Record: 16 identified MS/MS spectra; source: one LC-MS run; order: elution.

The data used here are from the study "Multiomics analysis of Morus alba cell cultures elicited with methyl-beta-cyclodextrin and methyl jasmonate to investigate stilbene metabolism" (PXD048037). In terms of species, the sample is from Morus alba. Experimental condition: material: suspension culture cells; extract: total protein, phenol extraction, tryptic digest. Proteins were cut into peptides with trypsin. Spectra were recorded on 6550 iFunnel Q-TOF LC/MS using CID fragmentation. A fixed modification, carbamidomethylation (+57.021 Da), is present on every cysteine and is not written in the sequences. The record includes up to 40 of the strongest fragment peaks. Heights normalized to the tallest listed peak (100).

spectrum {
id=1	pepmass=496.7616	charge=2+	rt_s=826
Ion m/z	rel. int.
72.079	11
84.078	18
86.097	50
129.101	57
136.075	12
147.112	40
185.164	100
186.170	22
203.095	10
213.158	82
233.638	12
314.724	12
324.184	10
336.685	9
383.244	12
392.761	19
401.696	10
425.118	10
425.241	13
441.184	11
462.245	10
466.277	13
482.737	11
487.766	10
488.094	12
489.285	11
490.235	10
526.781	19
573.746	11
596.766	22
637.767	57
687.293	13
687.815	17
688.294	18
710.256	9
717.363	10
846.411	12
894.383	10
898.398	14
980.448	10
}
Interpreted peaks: 129.101 -> y1-H2O | 86.097 -> imm. L/I | 147.112 -> y1 | 846.411 -> b7 | 717.363 -> b6 | 462.245 -> a4 | 490.235 -> b4 | 487.766 -> precursor-H2O++
Call: FRGENLEK (0.90)
Error: -0.0 ppm | Bond coverage: 3 of 7 | Residues the ladder does not order: F1-E4, N5-L6

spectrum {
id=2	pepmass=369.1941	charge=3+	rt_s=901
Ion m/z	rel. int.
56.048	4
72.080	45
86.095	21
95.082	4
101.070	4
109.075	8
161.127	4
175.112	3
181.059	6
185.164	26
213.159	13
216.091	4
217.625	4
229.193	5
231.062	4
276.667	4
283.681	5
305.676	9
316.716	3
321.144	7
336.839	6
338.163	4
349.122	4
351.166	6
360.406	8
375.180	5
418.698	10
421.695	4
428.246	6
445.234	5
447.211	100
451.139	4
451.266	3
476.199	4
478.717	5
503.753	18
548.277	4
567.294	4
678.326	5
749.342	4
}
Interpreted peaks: 447.211 -> y8++ | 72.080 -> imm. V | 185.164 -> a2 | 86.095 -> imm. L/I | 503.753 -> y9++ | 213.159 -> b2 | 418.698 -> y7++ | 428.246 -> b5 | 375.180 -> y6++ | 678.326 -> y5 | 749.342 -> y6
Call: VIGSAMDKER (0.99)
Error: +0.7 ppm | Bond coverage: 5 of 9 | Residues the ladder does not order: M6-R10

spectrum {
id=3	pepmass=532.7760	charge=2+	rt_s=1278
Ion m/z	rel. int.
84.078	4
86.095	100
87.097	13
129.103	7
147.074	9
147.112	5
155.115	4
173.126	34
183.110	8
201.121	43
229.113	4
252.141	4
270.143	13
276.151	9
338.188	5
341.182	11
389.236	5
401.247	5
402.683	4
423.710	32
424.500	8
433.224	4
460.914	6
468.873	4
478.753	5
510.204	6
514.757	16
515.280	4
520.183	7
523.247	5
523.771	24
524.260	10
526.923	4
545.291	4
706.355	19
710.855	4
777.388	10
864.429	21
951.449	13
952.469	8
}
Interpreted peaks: 86.095 -> imm. L/I | 201.121 -> b2 | 173.126 -> a2 | 423.710 -> y8-H2O++ | 523.771 -> precursor-H2O++ | 864.429 -> y8 | 706.355 -> y6 | 951.449 -> y9 | 270.143 -> b3-H2O | 341.182 -> b4-H2O | 777.388 -> y7 | 524.260 -> precursor-NH3++ | 276.151 -> y2 | 183.110 -> b2-H2O | 389.236 -> y3 | 147.112 -> y1
Call: LSSATTDLEK (0.99)
Error: -2.1 ppm | Bond coverage: 7 of 9 | Residues the ladder does not order: T5-D7

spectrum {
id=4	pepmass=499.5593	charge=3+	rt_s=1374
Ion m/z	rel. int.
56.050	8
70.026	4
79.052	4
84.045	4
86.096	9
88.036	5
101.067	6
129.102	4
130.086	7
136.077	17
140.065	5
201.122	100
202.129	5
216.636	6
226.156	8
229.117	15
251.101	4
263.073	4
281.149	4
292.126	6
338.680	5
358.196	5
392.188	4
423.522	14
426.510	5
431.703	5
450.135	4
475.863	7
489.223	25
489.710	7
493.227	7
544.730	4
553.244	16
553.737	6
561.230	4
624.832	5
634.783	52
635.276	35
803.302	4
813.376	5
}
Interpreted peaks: 201.122 -> a2 | 634.783 -> y10++ | 635.276 -> b5 | 489.223 -> y8++ | 136.077 -> imm. Y | 553.244 -> y9++ | 229.117 -> b2 | 423.522 -> y10+++ | 86.096 -> imm. L/I | 216.636 -> y3++ | 431.703 -> y7++ | 84.045 -> imm. E-H2O | 544.730 -> y9-NH3++ | 392.188 -> b3
Call: DIYQDADEDTRR (0.90)
Error: +1.4 ppm | Bond coverage: 5 of 11 | Residues the ladder does not order: D1-I2, A6-D9, T10-R12

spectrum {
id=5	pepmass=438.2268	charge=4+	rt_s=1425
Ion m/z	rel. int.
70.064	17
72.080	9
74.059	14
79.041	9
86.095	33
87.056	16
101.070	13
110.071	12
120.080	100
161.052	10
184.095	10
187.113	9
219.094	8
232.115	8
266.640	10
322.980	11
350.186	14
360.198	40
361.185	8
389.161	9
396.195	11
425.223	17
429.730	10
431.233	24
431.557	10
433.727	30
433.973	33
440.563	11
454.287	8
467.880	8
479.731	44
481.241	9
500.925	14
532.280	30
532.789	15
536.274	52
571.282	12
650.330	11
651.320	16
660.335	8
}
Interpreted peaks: 120.080 -> imm. F | 536.274 -> b9++ | 479.731 -> b8++ | 360.198 -> y3 | 433.973 -> precursor-NH3++++ | 86.095 -> imm. L/I | 532.280 -> y5 | 433.727 -> precursor-H2O++++ | 431.233 -> y4 | 70.064 -> imm. P | 651.320 -> b11-H2O++ | 87.056 -> imm. N | 74.059 -> imm. T | 101.070 -> imm. Q | 110.071 -> imm. H | 440.563 -> b11+++ | 660.335 -> b11++
Call: RPNPNQHNIFTAQGR (0.90)
Error: -2.2 ppm | Bond coverage: 5 of 14 | Residues the ladder does not order: R1-N8, Q13-R15

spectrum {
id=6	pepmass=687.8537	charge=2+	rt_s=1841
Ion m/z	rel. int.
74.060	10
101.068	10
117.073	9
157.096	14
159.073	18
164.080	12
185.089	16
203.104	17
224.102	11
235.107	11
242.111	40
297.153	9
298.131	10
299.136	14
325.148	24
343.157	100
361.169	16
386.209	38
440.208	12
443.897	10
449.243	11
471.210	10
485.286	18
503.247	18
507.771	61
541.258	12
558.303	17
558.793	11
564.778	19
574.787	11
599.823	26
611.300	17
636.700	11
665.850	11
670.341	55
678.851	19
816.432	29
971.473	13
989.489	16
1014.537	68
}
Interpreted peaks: 343.157 -> b4-H2O | 1014.537 -> y9 | 507.771 -> y9++ | 242.111 -> b3-H2O | 386.209 -> y3 | 816.432 -> y7 | 599.823 -> y11-H2O++ | 678.851 -> precursor-H2O++ | 485.286 -> y4 | 558.303 -> y10++ | 989.489 -> b10 | 361.169 -> b4 | 971.473 -> b10-H2O | 440.208 -> b5-H2O | 541.258 -> b6-H2O | 235.107 -> AY internal | 74.060 -> imm. T
Call: ASTTPTPAYVPNR (0.90)
Error: -0.8 ppm | Bond coverage: 5 of 12 | Residues the ladder does not order: A1-T3, P5-T6, P7-Y9, P11-R13

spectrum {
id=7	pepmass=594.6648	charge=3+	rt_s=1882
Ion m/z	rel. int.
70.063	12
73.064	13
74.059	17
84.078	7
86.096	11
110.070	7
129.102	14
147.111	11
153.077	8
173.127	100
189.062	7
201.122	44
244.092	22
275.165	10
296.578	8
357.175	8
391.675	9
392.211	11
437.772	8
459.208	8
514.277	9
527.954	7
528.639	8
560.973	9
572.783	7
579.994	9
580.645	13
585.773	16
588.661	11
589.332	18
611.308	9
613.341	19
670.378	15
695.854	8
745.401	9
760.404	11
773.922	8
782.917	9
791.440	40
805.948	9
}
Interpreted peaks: 173.127 -> a2 | 201.122 -> b2 | 244.092 -> DQ internal | 613.341 -> y12++ | 74.059 -> y1++ | 129.102 -> y1-H2O | 70.063 -> imm. P | 86.096 -> imm. L/I | 588.661 -> precursor-H2O+++ | 147.111 -> y1 | 782.917 -> y15-NH3++ | 514.277 -> b10++ | 611.308 -> b12++ | 560.973 -> y16+++ | 357.175 -> DQL internal | 527.954 -> y15+++ | 110.070 -> imm. H
Call: TVDQLKPGTSGHTLTVK (0.90)
Error: +2.4 ppm | Bond coverage: 6 of 16 | Residues the ladder does not order: D3-L5, K6-S10, G11-H12, T13-V16

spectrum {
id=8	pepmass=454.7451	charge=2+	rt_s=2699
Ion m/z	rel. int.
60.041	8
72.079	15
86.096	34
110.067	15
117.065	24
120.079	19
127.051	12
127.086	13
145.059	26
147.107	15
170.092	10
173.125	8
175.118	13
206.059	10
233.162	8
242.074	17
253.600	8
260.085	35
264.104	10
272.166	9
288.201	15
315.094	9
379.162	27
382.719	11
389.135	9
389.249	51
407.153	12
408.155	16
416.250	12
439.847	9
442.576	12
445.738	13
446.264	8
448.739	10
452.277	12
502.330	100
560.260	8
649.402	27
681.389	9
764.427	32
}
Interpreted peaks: 502.330 -> y4 | 389.249 -> y3 | 260.085 -> b3 | 86.096 -> imm. L/I | 764.427 -> y6 | 649.402 -> y5 | 145.059 -> b2 | 117.065 -> a2 | 120.079 -> imm. F | 242.074 -> b3-H2O | 288.201 -> y2 | 445.738 -> precursor-H2O++ | 175.118 -> y1 | 407.153 -> b4 | 127.051 -> b2-H2O | 382.719 -> y6++
Call: GSDFITIR (0.99)
Error: -0.8 ppm | Bond coverage: 6 of 7 | Residues the ladder does not order: G1-S2

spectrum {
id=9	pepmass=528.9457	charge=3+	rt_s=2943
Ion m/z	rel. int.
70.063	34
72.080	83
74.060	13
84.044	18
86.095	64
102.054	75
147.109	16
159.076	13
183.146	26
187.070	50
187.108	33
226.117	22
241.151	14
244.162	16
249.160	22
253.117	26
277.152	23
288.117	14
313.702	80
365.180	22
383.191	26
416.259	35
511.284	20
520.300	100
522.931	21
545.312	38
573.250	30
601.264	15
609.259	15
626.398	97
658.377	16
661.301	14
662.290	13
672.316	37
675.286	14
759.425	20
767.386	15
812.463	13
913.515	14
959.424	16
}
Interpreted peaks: 626.398 -> y5 | 72.080 -> imm. V | 313.702 -> y5++ | 102.054 -> imm. E | 86.095 -> imm. L/I | 187.070 -> GE internal | 672.316 -> b7 | 416.259 -> y3 | 70.063 -> imm. P | 187.108 -> b2 | 573.250 -> b6 | 226.117 -> b3-H2O | 84.044 -> imm. E-H2O | 959.424 -> b10 | 288.117 -> TGE internal | 913.515 -> y8 | 812.463 -> y7 | 159.076 -> TG internal | 74.060 -> imm. T
Call: VSGVDDVTGEPLIQR (0.90)
Error: -0.1 ppm | Bond coverage: 6 of 14 | Residues the ladder does not order: V1-S2, G3-D6, G9-E10, P11-L12, I13-R15

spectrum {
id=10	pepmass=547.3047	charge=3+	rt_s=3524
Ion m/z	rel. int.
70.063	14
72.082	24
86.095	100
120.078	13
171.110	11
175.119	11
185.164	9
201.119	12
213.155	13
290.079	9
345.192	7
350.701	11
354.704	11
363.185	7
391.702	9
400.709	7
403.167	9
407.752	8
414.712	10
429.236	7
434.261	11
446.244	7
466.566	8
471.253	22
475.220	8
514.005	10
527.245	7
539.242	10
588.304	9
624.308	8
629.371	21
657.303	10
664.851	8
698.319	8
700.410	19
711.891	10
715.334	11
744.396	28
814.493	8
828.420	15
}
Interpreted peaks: 86.095 -> imm. L/I | 744.396 -> y7 | 72.082 -> imm. V | 213.155 -> b2 | 175.119 -> y1 | 588.304 -> y5 | 185.164 -> a2 | 475.220 -> y4 | 664.851 -> y15++ | 429.236 -> y8++
Call: IVVAGAGSAGIGVLNDAR (0.90)
Error: -7.9 ppm | Bond coverage: 7 of 17 | Residues the ladder does not order: I1-V2, A4-G10, G12-V13, N15-A17

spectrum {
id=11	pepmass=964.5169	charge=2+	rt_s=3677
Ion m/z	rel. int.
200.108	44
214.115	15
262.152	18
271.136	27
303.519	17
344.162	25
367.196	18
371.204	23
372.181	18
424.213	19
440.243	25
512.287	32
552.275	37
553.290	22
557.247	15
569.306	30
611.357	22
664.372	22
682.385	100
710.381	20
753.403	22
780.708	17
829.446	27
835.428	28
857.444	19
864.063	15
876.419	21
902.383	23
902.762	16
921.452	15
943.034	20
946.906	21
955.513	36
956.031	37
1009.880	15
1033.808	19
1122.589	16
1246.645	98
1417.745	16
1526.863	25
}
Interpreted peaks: 682.385 -> b8 | 1246.645 -> y11 | 552.275 -> b7-NH3 | 955.513 -> precursor-H2O++ | 512.287 -> b6 | 569.306 -> b7 | 835.428 -> y7 | 829.446 -> y16++ | 271.136 -> b3 | 664.372 -> b8-H2O | 424.213 -> b5-NH3 | 367.196 -> b4-NH3
Call: QAALGAGIPNTVVCTTINK (0.90)
Error: -0.2 ppm | Bond coverage: 5 of 18 | Residues the ladder does not order: Q1-A3, L4-A6, P9-V12, V13-K19

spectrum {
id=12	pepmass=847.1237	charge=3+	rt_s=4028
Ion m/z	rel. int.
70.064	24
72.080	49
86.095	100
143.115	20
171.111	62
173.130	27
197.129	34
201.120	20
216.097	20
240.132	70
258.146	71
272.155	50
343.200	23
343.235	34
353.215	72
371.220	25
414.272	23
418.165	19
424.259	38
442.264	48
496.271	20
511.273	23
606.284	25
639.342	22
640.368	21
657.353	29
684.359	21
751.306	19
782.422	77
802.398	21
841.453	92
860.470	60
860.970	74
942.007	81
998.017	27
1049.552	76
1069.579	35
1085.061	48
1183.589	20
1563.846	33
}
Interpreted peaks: 86.095 -> imm. L/I | 841.453 -> y8 | 942.007 -> y19++ | 782.422 -> y16++ | 1049.552 -> y21++ | 860.970 -> y18++ M+1 | 353.215 -> b4-H2O | 258.146 -> b3 | 240.132 -> b3-H2O | 171.111 -> b2 | 860.470 -> y18++ | 72.080 -> imm. V | 442.264 -> b5 | 1085.061 -> y22++ | 424.259 -> b5-H2O | 197.129 -> VP internal | 343.235 -> a4 | 1563.846 -> y16 | 657.353 -> b7 | 371.220 -> b4 | 70.064 -> imm. P | 414.272 -> a5 | 639.342 -> b7-H2O | 640.368 -> y6 | 684.359 -> y14++ | 802.398 -> b8-H2O | 143.115 -> a2 | 201.120 -> SI internal | 216.097 -> SQ internal | 1183.589 -> y12 | 496.271 -> PVIAD internal
Call: VASIASQYGVPVIADGGISNSGHIVK (0.90)
Error: +2.0 ppm | Bond coverage: 11 of 25 | Residues the ladder does not order: V1-A2, S6-Q7, G9-V10, P11-V12, I13-A14, D15-I18, S19-N20, S21-K26

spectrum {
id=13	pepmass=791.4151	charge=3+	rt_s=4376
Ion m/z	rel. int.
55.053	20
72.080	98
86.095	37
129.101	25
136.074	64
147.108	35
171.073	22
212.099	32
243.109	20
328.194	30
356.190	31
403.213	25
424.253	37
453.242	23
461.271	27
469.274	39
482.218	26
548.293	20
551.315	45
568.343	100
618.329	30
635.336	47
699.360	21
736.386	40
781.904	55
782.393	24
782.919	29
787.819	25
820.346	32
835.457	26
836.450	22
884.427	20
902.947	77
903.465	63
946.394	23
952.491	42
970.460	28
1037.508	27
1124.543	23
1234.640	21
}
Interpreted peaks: 568.343 -> b6 | 72.080 -> imm. V | 902.947 -> y19++ | 635.336 -> y7 | 551.315 -> b6-NH3 | 952.491 -> y20++ | 736.386 -> y8 | 469.274 -> b5 | 86.095 -> imm. L/I | 424.253 -> IVPN internal | 356.190 -> b4 | 461.271 -> y5 | 1037.508 -> y11 | 835.457 -> y9 | 129.101 -> y1-H2O | 1124.543 -> y12 | 453.242 -> PNLGA internal | 243.109 -> b3
Call: AGNLIVPNLGAEVSSDVTSSSGAVK (0.90)
Error: +0.2 ppm | Bond coverage: 10 of 24 | Residues the ladder does not order: A1-N3, P7-V13, S15-D16, S21-K25

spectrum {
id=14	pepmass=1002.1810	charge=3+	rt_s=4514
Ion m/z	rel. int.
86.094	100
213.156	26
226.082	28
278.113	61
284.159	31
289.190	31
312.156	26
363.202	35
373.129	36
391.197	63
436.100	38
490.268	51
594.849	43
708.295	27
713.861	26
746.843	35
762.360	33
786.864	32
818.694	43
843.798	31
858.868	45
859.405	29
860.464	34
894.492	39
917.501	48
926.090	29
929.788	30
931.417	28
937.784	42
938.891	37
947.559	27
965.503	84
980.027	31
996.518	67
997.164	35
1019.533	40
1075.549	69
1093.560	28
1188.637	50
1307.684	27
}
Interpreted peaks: 86.094 -> imm. L/I | 965.503 -> b19++ | 1075.549 -> y11 | 996.518 -> precursor-NH3+++ | 391.197 -> b4 | 278.113 -> b3 | 490.268 -> b5 | 1188.637 -> y12 | 917.501 -> y9 | 363.202 -> a4 | 860.464 -> y8 | 786.864 -> b16-H2O++ | 289.190 -> y3 | 1307.684 -> y26++ | 312.156 -> PDV internal
Call: GGYIVSDNSSGNKPDVILIGTGSELEIAAK (0.90)
Error: -6.3 ppm | Bond coverage: 8 of 29 | Residues the ladder does not order: G1-Y3, S6-L18, G20-T21, S23-I27, A28-K30

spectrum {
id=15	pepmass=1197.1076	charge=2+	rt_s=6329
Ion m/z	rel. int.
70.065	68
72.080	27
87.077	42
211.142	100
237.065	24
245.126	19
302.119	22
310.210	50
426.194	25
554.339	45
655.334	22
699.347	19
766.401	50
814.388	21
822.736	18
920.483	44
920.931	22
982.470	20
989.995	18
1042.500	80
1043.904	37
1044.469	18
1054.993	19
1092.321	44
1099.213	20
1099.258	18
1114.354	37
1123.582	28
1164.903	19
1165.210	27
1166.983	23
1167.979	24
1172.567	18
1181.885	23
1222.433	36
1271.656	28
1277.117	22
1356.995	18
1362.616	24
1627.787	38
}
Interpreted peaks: 211.142 -> b2 | 1042.500 -> y18++ | 70.065 -> imm. P | 310.210 -> b3 | 766.401 -> b7 | 1627.787 -> y14 | 1271.656 -> y10 | 72.080 -> imm. V | 814.388 -> y14++ | 245.126 -> PF internal
Call: IPVPFPDPSGDYTILIGDWYK (0.90)
Error: +0.6 ppm | Bond coverage: 4 of 20 | Residues the ladder does not order: I1-P2, P4-D7, P8-D11, Y12-K21

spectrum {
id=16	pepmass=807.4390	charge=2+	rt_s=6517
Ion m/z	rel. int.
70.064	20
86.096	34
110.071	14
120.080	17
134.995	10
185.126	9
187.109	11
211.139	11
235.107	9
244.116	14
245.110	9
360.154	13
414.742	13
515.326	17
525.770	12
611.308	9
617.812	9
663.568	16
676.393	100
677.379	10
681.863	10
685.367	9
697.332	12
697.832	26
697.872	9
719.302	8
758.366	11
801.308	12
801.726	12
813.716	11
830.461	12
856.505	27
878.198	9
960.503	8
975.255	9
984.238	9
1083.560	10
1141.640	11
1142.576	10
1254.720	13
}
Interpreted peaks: 676.393 -> y12++ | 86.096 -> imm. L/I | 856.505 -> y7 | 70.064 -> imm. P | 120.080 -> imm. F | 515.326 -> y4 | 360.154 -> b3 | 1254.720 -> y11 | 758.366 -> b7 | 1141.640 -> y10 | 235.107 -> a2
Call: DFPLGDLPMLQVLR (0.90)
Error: -0.8 ppm | Bond coverage: 5 of 13 | Residues the ladder does not order: D1-F2, G5-L7, P8-L10, Q11-R14